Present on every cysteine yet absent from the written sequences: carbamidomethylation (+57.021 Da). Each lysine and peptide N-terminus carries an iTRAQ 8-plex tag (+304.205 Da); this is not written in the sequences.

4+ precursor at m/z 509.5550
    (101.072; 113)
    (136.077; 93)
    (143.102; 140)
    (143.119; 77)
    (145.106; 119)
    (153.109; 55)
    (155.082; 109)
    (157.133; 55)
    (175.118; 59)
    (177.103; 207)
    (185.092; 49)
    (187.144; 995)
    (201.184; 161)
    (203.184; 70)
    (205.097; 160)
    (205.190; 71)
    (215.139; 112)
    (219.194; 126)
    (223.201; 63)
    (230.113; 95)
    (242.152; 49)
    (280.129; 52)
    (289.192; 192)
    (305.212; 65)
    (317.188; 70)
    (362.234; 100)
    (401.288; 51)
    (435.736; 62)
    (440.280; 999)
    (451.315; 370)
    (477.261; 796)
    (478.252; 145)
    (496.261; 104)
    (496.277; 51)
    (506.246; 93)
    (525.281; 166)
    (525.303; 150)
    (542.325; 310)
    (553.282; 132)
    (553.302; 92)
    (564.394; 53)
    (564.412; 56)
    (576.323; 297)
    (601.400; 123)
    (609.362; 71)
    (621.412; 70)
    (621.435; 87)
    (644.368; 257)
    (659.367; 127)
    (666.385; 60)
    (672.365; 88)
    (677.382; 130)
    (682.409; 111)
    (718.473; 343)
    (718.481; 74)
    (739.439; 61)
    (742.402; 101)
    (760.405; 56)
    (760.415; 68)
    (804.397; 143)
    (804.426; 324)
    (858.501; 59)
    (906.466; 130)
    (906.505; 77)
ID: GDVTTQVALQPGLK (very strong, 99%)
Modified residues: only the fixed ones; Formula: C76[13C]14H155N23[15N]2O27; Monoisotopic mass: 2034.1935 Da; Mass error: -1.3 ppm; Explained intensity: 27%; Cleavages seen: 9 of 13; Protein match: Superoxide dismutase (SOD2, A0ABI7Z3P6); Taxon: Felis catus
Marked peaks: 101.072 -> immonium Q | 305.212 -> tag ion | 362.234 -> b1 | 451.315 -> y1 | 477.261 -> b2 | 564.394 -> y2 | 576.323 -> b3 | 621.435 -> y3 | 659.367 -> b4-18 | 677.382 -> b4 | 718.473 -> y4 | 760.415 -> b5-18 | 906.466 -> b6

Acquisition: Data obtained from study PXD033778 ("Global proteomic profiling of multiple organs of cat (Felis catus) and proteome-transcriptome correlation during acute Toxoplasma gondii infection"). The origin of the sample is Felis catus. Sample conditions: time: 7 days post-infection. Protein cleavage by trypsin. Data were collected on TripleTOF 5600.